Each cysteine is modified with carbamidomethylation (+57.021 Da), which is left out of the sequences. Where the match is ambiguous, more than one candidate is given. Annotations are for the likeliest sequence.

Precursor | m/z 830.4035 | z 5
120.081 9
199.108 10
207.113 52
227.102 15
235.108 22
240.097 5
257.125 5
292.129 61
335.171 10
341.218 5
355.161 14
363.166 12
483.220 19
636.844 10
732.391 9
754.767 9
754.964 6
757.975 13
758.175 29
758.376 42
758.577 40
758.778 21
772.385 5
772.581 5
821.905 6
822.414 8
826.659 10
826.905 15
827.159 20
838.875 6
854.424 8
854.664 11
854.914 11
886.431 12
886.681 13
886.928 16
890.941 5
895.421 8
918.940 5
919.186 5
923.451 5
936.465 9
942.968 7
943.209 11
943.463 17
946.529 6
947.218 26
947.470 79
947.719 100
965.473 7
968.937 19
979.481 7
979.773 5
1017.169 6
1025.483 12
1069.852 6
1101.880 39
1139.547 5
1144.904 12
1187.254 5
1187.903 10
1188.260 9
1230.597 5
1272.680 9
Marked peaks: 120.081 imm(F), 207.113 a2, 235.108 b2, 292.129 b3, 335.171 a4, 355.161 internal-PEQ, 363.166 b4, 483.220 internal-PEQQ, 895.421 b17-H2O++, 1101.880 y29+++, 1187.254 y31+++
Sequence: SFGAPEQQPSALEHSIQYSGEVRRFNTANDDNVTQVR
Match confidence: tentative, 60%
Precursor neutral mass: 4146.981 Da

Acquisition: Source species: Homo sapiens. Sample conditions: method: Q Exactive, LC-MS/MS. The experiment used HCD for fragmentation.